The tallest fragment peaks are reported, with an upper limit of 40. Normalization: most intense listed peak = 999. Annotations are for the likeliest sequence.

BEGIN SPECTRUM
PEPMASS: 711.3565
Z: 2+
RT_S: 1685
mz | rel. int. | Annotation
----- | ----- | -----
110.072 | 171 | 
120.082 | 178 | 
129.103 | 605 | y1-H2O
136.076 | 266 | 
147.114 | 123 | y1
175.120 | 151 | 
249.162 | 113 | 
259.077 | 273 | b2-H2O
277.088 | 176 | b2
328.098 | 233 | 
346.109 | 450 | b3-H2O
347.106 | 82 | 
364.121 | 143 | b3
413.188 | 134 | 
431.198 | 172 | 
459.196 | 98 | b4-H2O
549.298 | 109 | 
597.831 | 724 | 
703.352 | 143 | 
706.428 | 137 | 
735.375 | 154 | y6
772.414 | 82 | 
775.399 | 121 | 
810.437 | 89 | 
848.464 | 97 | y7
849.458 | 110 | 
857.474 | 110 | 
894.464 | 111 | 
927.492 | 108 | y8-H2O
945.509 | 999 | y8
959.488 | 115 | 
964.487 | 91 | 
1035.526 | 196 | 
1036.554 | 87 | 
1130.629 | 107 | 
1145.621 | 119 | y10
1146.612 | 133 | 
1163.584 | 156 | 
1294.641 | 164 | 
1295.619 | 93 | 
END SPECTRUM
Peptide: EM[Oxidation]SIPLSVDTWK
Est. probability: 99%
Precursor mass error: +5.4 ppm
Cleavages seen: 6 of 11
Protein match: Dihydropteroate synthase (DEACI_0549, A0A8S0Y1S9)
Neutral mass: 1420.698 Da
Order not fixed by the main ion series: E1-M2, S7-W11

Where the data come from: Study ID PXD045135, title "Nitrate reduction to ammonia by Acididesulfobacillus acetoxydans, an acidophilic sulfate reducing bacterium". organism=Acididesulfobacillus acetoxydans. Experimental condition: strain: DSM 29876; material: cells; medium: anoxic basal medium with glycerol and yeast extract; time: mid-exponential phase; treatment: nitrate as electron acceptor (20 mM nitrate). Enzyme used for proteolysis: trypsin. Fragmentation: HCD; instrument: Orbitrap Exploris 480.